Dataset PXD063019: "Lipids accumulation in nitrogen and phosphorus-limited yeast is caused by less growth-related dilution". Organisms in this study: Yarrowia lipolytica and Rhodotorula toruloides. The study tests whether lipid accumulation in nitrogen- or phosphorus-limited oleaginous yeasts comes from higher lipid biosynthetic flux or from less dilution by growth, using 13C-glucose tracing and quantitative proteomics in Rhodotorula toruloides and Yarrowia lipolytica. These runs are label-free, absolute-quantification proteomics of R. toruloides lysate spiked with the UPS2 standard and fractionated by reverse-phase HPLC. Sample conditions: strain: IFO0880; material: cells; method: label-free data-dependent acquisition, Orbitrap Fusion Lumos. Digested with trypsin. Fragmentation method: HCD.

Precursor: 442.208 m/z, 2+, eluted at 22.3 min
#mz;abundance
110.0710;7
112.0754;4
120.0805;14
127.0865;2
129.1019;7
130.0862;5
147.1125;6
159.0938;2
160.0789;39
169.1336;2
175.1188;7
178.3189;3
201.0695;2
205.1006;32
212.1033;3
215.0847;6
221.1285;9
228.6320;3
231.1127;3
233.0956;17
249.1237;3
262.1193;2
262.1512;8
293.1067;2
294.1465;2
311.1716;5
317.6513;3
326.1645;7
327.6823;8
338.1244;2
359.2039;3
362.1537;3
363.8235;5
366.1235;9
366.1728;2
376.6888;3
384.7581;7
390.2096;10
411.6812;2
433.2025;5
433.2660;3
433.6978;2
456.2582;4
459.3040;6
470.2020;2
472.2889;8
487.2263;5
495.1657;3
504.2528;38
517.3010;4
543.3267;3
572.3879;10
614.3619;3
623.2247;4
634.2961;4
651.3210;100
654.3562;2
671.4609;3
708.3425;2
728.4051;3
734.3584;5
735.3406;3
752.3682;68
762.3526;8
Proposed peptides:
  MTFNQSR, 99%
Mods: none | Molecular formula: C36H58N12O12S | Backbone bonds with an ion: 6 of 6 | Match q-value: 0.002 | Measured neutral mass: 882.401 Da | Cleavage: one end was not made by the enzyme | Order not shown by the fragments: none
Peak identities: y1 = 175.1188, y2 = 262.1512, y3 = 390.2096, y4 = 504.2528, y5 = 651.3210, y5++ = 326.1645, y6 = 752.3682, y6++ = 376.6888, b2 = 233.0956, y4-NH3 = 487.2263, y5-NH3 = 634.2961, y5-NH3++ = 317.6513, y6-H2O = 734.3584, y6-NH3 = 735.3406, b2-H2O = 215.0847, b3-H2O = 362.1537, a2 = 205.1006, p-H2O++ = 433.2025, p-NH3++ = 433.6978, internal TF-CO = 221.1285, internal TF-H2O = 231.1127, internal TF = 249.1237, internal FN = 262.1193, immonium F = 120.0805